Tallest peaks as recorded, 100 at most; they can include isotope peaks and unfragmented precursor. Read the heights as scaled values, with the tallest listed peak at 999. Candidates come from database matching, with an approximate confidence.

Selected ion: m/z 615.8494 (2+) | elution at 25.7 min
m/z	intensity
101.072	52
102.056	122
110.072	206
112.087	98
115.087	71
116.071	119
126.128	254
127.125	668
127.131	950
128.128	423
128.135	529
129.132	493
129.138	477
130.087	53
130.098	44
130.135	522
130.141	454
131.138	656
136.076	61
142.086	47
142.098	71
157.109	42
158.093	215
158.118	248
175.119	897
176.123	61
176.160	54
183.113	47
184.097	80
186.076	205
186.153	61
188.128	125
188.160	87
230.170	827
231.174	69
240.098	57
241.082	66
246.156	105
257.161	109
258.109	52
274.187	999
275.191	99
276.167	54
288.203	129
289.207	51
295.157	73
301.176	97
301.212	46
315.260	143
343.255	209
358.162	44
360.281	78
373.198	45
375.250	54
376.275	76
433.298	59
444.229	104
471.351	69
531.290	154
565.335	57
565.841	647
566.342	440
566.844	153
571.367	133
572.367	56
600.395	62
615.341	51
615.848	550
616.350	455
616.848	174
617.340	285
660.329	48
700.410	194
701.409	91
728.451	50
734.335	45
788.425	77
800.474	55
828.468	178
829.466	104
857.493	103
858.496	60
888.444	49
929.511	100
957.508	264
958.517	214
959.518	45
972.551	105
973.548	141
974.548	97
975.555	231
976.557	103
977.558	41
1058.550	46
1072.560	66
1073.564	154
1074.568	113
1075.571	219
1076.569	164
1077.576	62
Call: [+229.1629]-LK[+100.0160]EQEVR [90%]
Mods: a TMT 6/10/11-plex tag on the N-terminus and succinylation on K2
Chemical formula: C50[13C]4H92N13[15N]O18
Theoretical neutral mass: 1229.6819 Da
Precursor mass error: +1.9 ppm
Explained intensity: 66%
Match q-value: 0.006
Organism: Mus musculus
Observed mass: 1229.684 Da
Residues whose order the peaks leave open: none
Peak identities: [(175.119, "y1"), (274.187, "y2"), (531.290, "y4"), (660.329, "y5"), (888.444, "y6"), (343.255, "b1"), (571.367, "b2"), (700.410, "b3"), (828.468, "b4"), (957.508, "b5"), (157.109, "y1-H2O"), (158.093, "y1-NH3"), (257.161, "y2-NH3"), (315.260, "a1"), (800.474, "a4"), (929.511, "a5"), (615.848, "precursor²⁺"), (101.072, "Imm-Q"), (102.056, "Imm-E"), (112.087, "Imm-R-NH3"), (230.170, "intact tag"), (126.128, "reporter"), (127.125, "reporter"), (127.131, "reporter"), (128.128, "reporter"), (128.135, "reporter"), (129.132, "reporter"), (129.138, "reporter"), (130.135, "reporter"), (130.141, "reporter"), (131.138, "reporter"), (176.123, "y1+i"), (231.174, "intact tag+i"), (275.191, "y2+i"), (572.367, "b2+i"), (616.350, "precursor²⁺+i"), (616.848, "precursor²⁺+2i"), (701.409, "b3+i"), (829.466, "b4+i"), (958.517, "b5+i"), (959.518, "b5+2i")]

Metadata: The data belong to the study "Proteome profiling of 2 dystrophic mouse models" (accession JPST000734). Taxon: Mus musculus. Recorded for this sample: strain: C57BL/6 background; material: tibialis anterior muscle; health: mixed: healthy and Duchenne muscular dystrophy models; time: 80 weeks of age; multiplexed genotypes: wild type, mdx, mdx52 (3 mice each); fraction: IEF fraction 33. The protease here was trypsin. Instrument: Q Exactive, HCD.